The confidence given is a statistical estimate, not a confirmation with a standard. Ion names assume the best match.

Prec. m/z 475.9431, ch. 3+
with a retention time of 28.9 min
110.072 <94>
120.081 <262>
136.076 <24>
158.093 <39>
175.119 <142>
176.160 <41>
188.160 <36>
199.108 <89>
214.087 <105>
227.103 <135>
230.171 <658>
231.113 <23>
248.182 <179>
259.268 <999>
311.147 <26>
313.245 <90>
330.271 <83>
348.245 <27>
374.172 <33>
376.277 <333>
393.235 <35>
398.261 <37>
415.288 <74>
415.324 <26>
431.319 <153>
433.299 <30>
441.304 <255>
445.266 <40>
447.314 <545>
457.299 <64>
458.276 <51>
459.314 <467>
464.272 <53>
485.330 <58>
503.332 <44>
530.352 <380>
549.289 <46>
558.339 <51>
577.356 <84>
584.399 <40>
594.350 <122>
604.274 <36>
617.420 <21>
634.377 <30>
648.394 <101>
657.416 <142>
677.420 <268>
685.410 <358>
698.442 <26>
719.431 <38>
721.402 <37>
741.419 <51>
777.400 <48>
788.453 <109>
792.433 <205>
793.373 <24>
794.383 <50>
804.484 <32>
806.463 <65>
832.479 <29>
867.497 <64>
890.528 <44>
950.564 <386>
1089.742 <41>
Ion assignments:
mz,ion
120.081,immonium F
230.171,intact tag
330.271,a1
374.172,internal PEF
376.277,y1
431.319,a2
441.304,b2-H2O
447.314,y2
459.314,b2
530.352,y3-CH4SO
594.350,y3
657.416,a4
677.420,y4-CH4SO
685.410,b4
741.419,y4
804.484,a5
806.463,y5-CH4SO
832.479,b5
Matches:
#1 K[TMT6plex]TPEFM[Oxidation]AK[TMT6plex], 75%
#2 something else, 25%
Neutral mass: 1424.807 Da

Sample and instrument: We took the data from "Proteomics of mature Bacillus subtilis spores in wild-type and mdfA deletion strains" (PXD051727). The biological material was derived from Bacillus subtilis PY79. Conditions of this sample: strain: PY79; material: mature spores; extract: high pH reversed-phase peptide fraction; fraction: 4. Protease used: trypsin. Data were collected on Orbitrap Fusion.